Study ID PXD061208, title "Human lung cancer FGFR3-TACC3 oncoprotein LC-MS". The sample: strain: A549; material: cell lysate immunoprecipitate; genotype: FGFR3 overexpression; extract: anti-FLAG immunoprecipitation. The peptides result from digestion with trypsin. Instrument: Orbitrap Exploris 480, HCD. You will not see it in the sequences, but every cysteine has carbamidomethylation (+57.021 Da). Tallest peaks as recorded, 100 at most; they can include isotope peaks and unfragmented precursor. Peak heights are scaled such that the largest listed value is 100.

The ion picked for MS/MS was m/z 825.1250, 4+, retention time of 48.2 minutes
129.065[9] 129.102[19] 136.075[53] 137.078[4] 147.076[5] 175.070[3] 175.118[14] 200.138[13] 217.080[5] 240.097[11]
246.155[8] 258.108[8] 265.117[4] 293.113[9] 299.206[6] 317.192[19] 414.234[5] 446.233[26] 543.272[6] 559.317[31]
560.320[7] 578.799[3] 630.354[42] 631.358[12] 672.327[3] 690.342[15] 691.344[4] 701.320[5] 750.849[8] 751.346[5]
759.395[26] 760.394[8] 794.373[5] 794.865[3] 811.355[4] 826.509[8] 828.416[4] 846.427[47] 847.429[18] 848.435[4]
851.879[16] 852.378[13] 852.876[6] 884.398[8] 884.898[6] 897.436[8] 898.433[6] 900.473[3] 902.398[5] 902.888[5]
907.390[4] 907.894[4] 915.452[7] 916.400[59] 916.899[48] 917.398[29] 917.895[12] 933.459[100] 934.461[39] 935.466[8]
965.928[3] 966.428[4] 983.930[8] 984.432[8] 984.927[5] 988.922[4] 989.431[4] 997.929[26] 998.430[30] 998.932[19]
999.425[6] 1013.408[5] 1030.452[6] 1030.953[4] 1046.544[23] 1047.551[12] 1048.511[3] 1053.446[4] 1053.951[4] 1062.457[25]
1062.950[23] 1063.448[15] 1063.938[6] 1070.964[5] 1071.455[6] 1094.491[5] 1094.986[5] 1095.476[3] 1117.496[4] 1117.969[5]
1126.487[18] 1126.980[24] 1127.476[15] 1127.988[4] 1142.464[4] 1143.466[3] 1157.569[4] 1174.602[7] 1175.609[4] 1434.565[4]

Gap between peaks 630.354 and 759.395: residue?
That is a gap of 129.041, so it matches glutamate (E) (residue mass 129.043).

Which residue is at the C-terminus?
It is arginine (R).

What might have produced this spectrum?
AKVDEFPLCGHM(+15.99)VSDEYEQLSSEALEAAR - 99%

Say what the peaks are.
175.118 -> y1; 246.155 -> y2; 317.192 -> y3; 446.233 -> y4; 559.317 -> y5; 630.354 -> y6; 759.395 -> y7; 846.427 -> y8; 933.459 -> y9; 1046.544 -> y10; 1174.602 -> y11; 200.138 -> b2; 299.206 -> b3; 414.234 -> b4; 543.272 -> b5; 690.342 -> b6; 900.473 -> b8; 701.320 -> b12^2; 750.849 -> b13^2; 851.879 -> b15^2; 916.400 -> b16^2; 997.929 -> b17^2; 1062.457 -> b18^2; 1126.487 -> b19^2; 828.416 -> y8-18; 915.452 -> y9-18; 1157.569 -> y11-17; 578.799 -> y11-18^2; 672.327 -> b6-18; 907.390 -> b16-18^2; 988.922 -> b17-18^2; 1053.446 -> b18-18^2; 1117.969 -> b19-17^2; 147.076 -> int(SS-28); 175.070 -> int(SS); 217.080 -> int(SE); 240.097 -> int(EQ-18); 258.108 -> int(EQ); 265.117 -> int(EY-28); 293.113 -> int(EY); 136.075 -> Imm-Y; 137.078 -> Imm-Y 13C; 560.320 -> y5 13C; 631.358 -> y6 13C; 691.344 -> b6 13C; 751.346 -> b13^2 13C; 760.394 -> y7 13C; 847.429 -> y8 13C; 848.435 -> y8 13C2; 852.378 -> b15^2 13C; 852.876 -> b15^2 13C2; 907.894 -> b16-18^2 13C; 916.899 -> b16^2 13C; 917.398 -> b16^2 13C2; 917.895 -> b16^2 13C3; 934.461 -> y9 13C; 935.466 -> y9 13C2; 989.431 -> b17-18^2 13C; 998.430 -> b17^2 13C; 998.932 -> b17^2 13C2; 1047.551 -> y10 13C; 1053.951 -> b18-18^2 13C; 1062.950 -> b18^2 13C; 1063.448 -> b18^2 13C2; 1126.980 -> b19^2 13C; 1127.476 -> b19^2 13C2; 1127.988 -> b19^2 13C3; 1175.609 -> y11 13C